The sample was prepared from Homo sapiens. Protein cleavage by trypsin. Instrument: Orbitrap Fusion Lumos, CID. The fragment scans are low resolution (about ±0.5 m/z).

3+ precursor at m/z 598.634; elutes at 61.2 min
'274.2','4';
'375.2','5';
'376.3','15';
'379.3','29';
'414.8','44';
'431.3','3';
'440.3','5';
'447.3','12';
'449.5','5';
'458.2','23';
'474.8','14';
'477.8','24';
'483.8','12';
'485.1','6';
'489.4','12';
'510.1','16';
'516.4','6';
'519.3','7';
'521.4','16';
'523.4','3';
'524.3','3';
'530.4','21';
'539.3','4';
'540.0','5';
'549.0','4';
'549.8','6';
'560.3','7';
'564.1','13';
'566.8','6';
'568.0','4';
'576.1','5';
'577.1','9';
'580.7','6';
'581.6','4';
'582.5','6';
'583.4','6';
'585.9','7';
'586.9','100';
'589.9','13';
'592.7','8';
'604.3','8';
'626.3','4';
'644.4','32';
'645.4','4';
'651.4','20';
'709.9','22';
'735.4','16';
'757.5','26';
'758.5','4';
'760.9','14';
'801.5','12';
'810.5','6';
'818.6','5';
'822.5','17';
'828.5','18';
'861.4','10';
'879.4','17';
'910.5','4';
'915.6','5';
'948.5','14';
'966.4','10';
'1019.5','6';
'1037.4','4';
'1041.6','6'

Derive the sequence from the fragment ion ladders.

The precursor's neutral mass is 1792.880 Da, given m/z 598.634 and charge 3+.

We read the y series from the C-terminus, starting from water plus a proton (19.018):
y2 274.2: +255.2 = tentatively R + V, order unknown
y3 375.2: +101.0 = T
y4 489.4: +114.2 = N
y5 604.3: +114.9 = D
y6 735.4: +131.1 = M
y7 822.5: +87.1 = S
y8 879.4: +56.9 = G
y9 966.4: +87.0 = S
y10 1037.4: +71.0 = A
How far from the last y ion to MH+? 756.5 = an unresolved gap

b series (read from the N-terminus; start 1.007, a proton):
b? 644.4: +643.4 = tentatively G + K(+229.16), after taking off the terminal +229.16, order unknown
b? 757.5: +113.1 = L/I
b? 828.5: +71.0 = A
b? 915.6: +87.1 = S

Result: [643.4]LASGSMDNT[255.2], incomplete where a mass is shown. I and L are not distinguished.

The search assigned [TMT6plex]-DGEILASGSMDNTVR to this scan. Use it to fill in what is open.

643.4 = [TMT6plex]-DGEI (calculated 643.338)
255.2 = VR (calculated 255.170)
Its calculated mass is 1792.883 Da, and the precursor gives 1792.880.

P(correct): 0.99
Peak identities:
274.2 y2
375.2 y3
379.3 b5++
414.8 b6++
440.3 y8++
458.2 b7++
474.8 y9-H2O++
477.8 b8-H2O++
483.8 y9++
489.4 y4
519.3 y10++
521.4 b9-H2O++
530.4 b9++
576.1 y11++
586.9 b10-H2O++
604.3 y5
644.4 b4
645.4 b4 M+1
735.4 y6
757.5 b5
758.5 b5 M+1
760.9 b13++
801.5 b14-H2O++
822.5 y7
828.5 b6
861.4 y8-H2O
879.4 y8
915.6 b7
948.5 y9-H2O
966.4 y9
1019.5 y10-H2O
1037.4 y10
1041.6 b9-H2O